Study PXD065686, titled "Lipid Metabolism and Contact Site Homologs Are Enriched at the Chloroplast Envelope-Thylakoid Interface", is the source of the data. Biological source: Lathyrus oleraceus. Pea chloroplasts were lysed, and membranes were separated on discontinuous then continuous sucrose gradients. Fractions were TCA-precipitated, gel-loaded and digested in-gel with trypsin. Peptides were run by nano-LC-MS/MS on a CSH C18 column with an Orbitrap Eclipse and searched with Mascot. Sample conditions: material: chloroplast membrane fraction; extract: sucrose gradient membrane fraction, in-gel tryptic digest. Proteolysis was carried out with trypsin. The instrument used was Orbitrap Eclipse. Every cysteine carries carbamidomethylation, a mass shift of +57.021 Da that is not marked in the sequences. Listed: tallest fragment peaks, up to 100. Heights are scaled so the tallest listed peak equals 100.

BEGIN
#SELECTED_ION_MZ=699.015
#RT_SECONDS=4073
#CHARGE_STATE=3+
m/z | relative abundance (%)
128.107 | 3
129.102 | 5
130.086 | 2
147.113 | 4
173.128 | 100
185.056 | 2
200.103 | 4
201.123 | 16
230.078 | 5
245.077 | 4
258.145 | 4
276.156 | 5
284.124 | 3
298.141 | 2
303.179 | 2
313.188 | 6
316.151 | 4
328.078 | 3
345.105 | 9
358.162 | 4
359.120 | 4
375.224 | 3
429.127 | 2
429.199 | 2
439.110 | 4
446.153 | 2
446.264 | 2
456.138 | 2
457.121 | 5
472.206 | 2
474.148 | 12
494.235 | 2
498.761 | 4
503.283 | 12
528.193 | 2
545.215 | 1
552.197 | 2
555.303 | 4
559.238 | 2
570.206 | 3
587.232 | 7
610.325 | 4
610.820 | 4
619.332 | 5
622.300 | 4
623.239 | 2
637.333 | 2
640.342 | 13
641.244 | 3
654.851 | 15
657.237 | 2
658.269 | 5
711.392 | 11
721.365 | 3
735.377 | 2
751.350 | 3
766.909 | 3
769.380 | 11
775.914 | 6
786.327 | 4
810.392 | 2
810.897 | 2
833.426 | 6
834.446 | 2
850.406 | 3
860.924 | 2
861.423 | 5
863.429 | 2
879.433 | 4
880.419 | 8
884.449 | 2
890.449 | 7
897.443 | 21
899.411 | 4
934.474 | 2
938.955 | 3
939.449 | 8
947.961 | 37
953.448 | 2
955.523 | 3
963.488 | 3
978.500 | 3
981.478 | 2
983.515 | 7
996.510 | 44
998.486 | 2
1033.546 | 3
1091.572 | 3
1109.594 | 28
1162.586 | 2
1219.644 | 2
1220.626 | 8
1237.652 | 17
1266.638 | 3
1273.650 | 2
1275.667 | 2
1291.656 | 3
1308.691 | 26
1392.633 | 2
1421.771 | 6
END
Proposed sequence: TVDNDELAQIVQEHGAVEK (99%)
Modified residues: none
Chemical formula: C88H143N25O34
Calculated mass: 2094.0229 Da
Matched intensity: 81%
Backbone bonds with an ion: 17 of 18
Protein match: Small ribosomal subunit protein cS22 (KIW84_055717, A0A9D4WWD3)
Taxon: Pisum sativum
Explained peaks: 129.102 is y1-H2O, 130.086 is y1-NH3, 147.113 is y1, 173.128 is a2, 200.103 is int. AQ, 201.123 is b2, 230.078 is int. DN, 245.077 is int. DE, 258.145 is y2-H2O, 276.156 is y2, 298.141 is b3-H2O, 313.188 is int. LAQ, 316.151 is b3, 345.105 is int. DND, 358.162 is int. DEL, 359.120 is int. NDE, 375.224 is y3, 429.199 is int. DELA, 446.264 is y4, 472.206 is int. NDEL, 474.148 is int. DNDE, 494.235 is int. VQEH, 498.761 is y9^2, 503.283 is y5, 528.193 is b5-NH3, 545.215 is b5, 555.303 is y10^2, 610.325 is y11-H2O^2, 610.820 is y11-NH3^2, 619.332 is y11^2, 640.342 is y6, 654.851 is y12^2, 657.237 is b6-NH3, 711.392 is y13^2, 766.909 is y14-H2O^2, 769.380 is y7, 775.914 is y14^2, 833.426 is y15^2, 879.433 is y8-H2O, 880.419 is y8-NH3, 890.449 is y16^2, 897.443 is y8, 938.955 is y17-H2O^2, 939.449 is y17-NH3^2, 947.961 is y17^2, 978.500 is y9-H2O, 996.510 is y9, 1109.594 is y10, 1219.644 is y11-H2O, 1220.626 is y11-NH3, 1237.652 is y11, 1291.656 is y12-NH3, 1308.691 is y12, 1421.771 is y13